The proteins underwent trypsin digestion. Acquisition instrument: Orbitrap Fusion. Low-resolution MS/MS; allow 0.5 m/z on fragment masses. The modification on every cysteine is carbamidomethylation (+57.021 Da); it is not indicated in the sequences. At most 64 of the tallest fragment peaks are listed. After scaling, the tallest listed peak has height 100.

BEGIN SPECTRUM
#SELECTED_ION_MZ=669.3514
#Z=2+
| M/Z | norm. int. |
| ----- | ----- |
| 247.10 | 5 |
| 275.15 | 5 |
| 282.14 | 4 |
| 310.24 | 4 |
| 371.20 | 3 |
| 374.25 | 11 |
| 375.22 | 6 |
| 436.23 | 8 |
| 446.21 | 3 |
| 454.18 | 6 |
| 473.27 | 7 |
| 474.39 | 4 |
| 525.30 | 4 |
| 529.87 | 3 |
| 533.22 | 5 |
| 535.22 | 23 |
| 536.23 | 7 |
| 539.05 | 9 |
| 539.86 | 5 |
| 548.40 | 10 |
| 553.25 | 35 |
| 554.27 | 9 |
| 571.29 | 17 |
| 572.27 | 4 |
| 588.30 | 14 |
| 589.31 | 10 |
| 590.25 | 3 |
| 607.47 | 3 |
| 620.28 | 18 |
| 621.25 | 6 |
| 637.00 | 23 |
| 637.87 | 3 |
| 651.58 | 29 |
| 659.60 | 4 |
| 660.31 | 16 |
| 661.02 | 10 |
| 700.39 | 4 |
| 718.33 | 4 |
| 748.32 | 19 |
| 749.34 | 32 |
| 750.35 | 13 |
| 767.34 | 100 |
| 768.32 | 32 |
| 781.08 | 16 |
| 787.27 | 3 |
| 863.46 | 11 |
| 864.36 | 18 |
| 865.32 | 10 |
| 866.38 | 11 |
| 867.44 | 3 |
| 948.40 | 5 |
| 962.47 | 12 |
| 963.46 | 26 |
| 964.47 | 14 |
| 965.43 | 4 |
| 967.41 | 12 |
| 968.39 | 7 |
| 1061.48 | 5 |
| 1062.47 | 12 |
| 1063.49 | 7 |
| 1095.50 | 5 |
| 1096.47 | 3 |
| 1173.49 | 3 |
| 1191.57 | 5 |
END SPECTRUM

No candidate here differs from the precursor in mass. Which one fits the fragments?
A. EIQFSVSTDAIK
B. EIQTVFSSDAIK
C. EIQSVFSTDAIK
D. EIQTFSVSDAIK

B, i.e. EIQTVFSSDAIK. The b and y ions that match come to 6 for A, 13 for B, 7 for C and 8 for D.

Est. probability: 0.99
Fragment ions: b3 371.20, y4 446.21, b4-H2O 454.18, y5 533.22, y10++ 548.40, b5-H2O 553.25, b5 571.29, b5 isotope 572.27, y6 620.28, y6 isotope 621.25, p-H2O++ 660.31, b6-H2O 700.39, b6 718.33, y7-H2O 749.34, y7 767.34, y7 isotope 768.32, b7-H2O 787.27, a8 864.36, y8 866.38, y8 isotope 867.44, y9 967.41, y9 isotope 968.39, b10-NH3 1061.48, y10 1095.50, y10 isotope 1096.47, b11-H2O 1173.49